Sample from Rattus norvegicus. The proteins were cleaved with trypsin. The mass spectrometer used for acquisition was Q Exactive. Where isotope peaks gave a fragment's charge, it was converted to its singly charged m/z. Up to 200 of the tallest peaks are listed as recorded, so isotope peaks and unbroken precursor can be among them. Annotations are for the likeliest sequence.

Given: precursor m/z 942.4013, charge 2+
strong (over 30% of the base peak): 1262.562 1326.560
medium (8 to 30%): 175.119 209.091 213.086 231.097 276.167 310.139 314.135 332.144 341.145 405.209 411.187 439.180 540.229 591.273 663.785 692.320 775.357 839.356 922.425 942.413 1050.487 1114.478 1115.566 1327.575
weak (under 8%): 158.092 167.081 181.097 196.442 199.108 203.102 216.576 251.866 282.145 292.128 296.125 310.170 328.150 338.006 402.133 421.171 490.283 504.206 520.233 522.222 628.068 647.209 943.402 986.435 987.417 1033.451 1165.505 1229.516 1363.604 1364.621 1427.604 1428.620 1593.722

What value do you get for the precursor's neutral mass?
1882.788 Da, found by subtracting 1.00728 from the m/z and multiplying the difference by 2.

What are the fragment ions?
175.12 [y1 +R], 276.17 [y2 +T], 405.21 [y3 +E], 520.23 [y4 +D], 591.27 [y5 +A], 692.32 [y6 +T], 839.36 [y7 +M(+15.99)], 1114.48 [y9 +QF], 1229.52 [y10 +D], 1326.56 [y11 +P], 663.79 [y11 2+], 1427.60 [y12 +T], 328.15 [b3 +EPT], 158.09 [y1-NH3], 775.36 [y7-CH4SO], 922.43 [y8-CH4SO], 1050.49 [y9-CH4SO], 1165.51 [y10-CH4SO], 1262.56 [y11-CH4SO], 1363.60 [y12-CH4SO], 209.09 [b2-H2O], 310.14 [b3-H2O], 439.18 [b4-H2O], 540.23 [b5-H2O], 199.11 [a2], 296.13 [internal TPD-H2O], 314.14 [internal TPD], 332.14 [internal TET], 341.15 [internal PDQ]

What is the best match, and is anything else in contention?
EPTETPDQFM(+15.99)TADETR
Estimated probability: 99%

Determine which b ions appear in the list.
b3.

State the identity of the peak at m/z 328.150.
The peak at m/z 328.150 is b3: the first 3 residues (EPT), charge 1+.

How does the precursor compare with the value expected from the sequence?
Referenced to the computed m/z of 942.4018, the error is -0.6 ppm.